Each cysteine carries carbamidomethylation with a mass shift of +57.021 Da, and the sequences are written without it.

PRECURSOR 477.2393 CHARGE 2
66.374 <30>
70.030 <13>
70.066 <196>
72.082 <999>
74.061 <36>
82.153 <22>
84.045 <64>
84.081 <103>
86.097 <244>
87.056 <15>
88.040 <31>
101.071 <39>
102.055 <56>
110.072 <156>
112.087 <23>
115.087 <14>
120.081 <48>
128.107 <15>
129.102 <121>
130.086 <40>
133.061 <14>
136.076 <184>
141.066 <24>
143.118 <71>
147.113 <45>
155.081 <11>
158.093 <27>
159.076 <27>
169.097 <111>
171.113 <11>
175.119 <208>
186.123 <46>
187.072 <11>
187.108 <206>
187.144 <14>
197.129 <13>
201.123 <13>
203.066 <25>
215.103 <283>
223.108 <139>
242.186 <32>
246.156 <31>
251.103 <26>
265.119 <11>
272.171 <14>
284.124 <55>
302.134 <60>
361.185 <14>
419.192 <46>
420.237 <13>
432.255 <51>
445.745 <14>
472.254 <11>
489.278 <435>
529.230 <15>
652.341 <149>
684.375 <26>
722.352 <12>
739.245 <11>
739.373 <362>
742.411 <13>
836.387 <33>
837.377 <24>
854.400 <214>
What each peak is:
175.119 y1
432.255 y4
489.278 y5
652.341 y6
739.373 y7
854.400 y8
215.103 b2
302.134 b3
158.093 y1-NH3
472.254 y5-NH3
722.352 y7-NH3
361.185 y7-H2O 2+
836.387 y8-H2O
837.377 y8-NH3
419.192 y8-NH3 2+
284.124 b3-H2O
187.108 a2
201.123 internal SL
203.066 internal DS
223.108 internal SY-CO
251.103 internal SY
72.082 imm. V
86.097 imm. L/I
88.040 imm. D
112.087 imm. R-NH3
136.076 imm. Y
First choice: VDSYGGSLR, probability 0.99
Modified residues: none
Mass error: +2.8 ppm
Bonds covered: 6 of 8
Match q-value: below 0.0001
Protein match: Basement membrane-specific heparan sulfate proteoglycan core protein (HSPG2, P98160)
Residues whose order the peaks leave open: G6-L8

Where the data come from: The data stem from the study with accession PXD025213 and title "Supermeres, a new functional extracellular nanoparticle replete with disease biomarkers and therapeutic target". Sample species: Homo sapiens. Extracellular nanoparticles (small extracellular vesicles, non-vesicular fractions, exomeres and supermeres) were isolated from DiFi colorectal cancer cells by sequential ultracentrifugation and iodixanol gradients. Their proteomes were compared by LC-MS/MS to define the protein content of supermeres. Enzyme used for proteolysis: trypsin. MS2 spectra: HCD, acquired on Q Exactive Plus.